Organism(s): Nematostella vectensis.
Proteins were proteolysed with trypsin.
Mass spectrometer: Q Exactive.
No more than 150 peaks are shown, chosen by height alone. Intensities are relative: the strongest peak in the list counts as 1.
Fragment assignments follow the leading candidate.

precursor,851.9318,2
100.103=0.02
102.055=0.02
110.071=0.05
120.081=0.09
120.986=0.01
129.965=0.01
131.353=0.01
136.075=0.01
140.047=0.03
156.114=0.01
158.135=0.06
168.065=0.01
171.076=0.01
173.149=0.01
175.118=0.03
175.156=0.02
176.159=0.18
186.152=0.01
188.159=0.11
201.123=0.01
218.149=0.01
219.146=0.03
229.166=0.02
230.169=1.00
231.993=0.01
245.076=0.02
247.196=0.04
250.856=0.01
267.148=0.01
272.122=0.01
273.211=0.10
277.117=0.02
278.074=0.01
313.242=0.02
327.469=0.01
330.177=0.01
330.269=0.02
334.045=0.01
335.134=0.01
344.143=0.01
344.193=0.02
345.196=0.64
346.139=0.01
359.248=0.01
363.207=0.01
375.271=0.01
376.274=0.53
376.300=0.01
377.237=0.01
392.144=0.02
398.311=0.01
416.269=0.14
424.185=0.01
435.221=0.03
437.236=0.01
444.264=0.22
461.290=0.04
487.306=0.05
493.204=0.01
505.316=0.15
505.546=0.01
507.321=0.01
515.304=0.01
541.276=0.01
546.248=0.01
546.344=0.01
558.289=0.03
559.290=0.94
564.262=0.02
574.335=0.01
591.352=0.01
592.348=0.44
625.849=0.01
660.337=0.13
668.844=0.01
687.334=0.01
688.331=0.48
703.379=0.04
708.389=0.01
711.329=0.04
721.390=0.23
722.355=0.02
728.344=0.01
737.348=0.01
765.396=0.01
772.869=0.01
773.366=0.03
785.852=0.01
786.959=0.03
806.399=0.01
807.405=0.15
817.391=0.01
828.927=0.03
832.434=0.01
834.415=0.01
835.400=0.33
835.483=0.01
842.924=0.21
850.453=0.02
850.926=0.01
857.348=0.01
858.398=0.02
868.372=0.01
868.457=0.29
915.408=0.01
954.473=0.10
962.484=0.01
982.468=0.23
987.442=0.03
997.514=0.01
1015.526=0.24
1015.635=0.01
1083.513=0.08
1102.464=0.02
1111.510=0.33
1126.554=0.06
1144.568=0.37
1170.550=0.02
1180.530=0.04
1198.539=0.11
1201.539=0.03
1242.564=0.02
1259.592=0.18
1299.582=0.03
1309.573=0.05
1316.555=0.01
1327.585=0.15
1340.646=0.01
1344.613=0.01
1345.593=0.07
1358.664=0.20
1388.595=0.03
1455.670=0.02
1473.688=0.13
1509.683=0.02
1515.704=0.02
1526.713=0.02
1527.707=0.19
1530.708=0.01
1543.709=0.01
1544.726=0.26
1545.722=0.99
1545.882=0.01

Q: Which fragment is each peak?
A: y1 +K[+229.1629] (376.274); y2 +E (505.316); y3 +S (592.348); y4 +E (721.390); y5 +F (868.457); y6 +F (1015.526); y7 +E (1144.568); y8 +D (1259.592); y9 +V (1358.664); b1 +[+229.1629]-D (345.196); b2 +V (444.264); b3 +D (559.290); b4 +E (688.331); b5 +F (835.400); b6 +F (982.468); b7 +E (1111.510); b8 +S (1198.539); b9 +E (1327.585); y1-NH3 (359.248); y2-H2O (487.306); y3-H2O (574.335); y4-H2O (703.379); y6-H2O (997.514); y7-H2O (1126.554); y8-NH3 (1242.564); y9-H2O (1340.646); b3-H2O (541.276); b5-H2O (817.391); b8-H2O (1180.530); b9-H2O (1309.573); a2 (416.269); a4 (660.337); a5 (807.405); a6 (954.473); a7 (1083.513); a8 (1170.550); a9 (1299.582); precursor-H2O++ (842.924); internal DE (245.076); internal EF (277.117); internal VDE (344.143); internal DEF (392.144); internal EFF (424.185); imm E (102.055); imm F (120.081); whole tag (230.169)

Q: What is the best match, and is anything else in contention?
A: [+229.1629]-DVDEFFESEK[+229.1629], secure